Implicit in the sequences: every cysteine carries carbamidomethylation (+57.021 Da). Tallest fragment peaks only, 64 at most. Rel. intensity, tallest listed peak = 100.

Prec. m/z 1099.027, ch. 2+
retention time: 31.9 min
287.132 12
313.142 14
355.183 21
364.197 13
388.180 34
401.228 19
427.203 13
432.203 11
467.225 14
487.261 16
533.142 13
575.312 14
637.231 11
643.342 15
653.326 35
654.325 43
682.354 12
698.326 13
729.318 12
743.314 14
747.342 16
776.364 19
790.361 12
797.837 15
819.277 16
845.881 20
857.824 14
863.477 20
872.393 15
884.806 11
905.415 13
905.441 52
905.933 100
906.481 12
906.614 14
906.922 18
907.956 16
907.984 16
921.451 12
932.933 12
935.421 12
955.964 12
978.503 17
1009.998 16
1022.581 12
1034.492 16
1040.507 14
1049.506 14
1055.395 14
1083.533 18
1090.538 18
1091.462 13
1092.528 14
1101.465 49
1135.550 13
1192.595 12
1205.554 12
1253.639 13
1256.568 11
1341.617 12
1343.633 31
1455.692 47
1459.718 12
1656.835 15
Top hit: TGQTPPAPIMYENFYSPQR (90%)
PTMs: none
Calculated monoisotopic mass: 2196.0310 Da
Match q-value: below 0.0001
Protein: Proline-serine-threonine phosphatase-interacting protein 2 (Pstpip2, Q99M15)
Protein positions: 274-292
Protein's organism: Mus musculus
Annotated peaks: y4+ at 487.261 | y15++ at 905.441 | y16++ at 955.964 | b3+ at 287.132 | b4+ at 388.180 | b7+ at 653.326 | b9+ at 863.477 | b5-H2O+ at 467.225

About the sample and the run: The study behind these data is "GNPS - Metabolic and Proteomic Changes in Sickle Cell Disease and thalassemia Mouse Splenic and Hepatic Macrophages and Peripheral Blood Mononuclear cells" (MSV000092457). The sample originates from Mus musculus. The sample: material: spleen macrophages; health: beta-thalassemia; genotype: Hbbth3/+ (heterozygous beta1/beta2 globin deletion). enzyme=trypsin. The measurements were made on timsTOF Pro 2.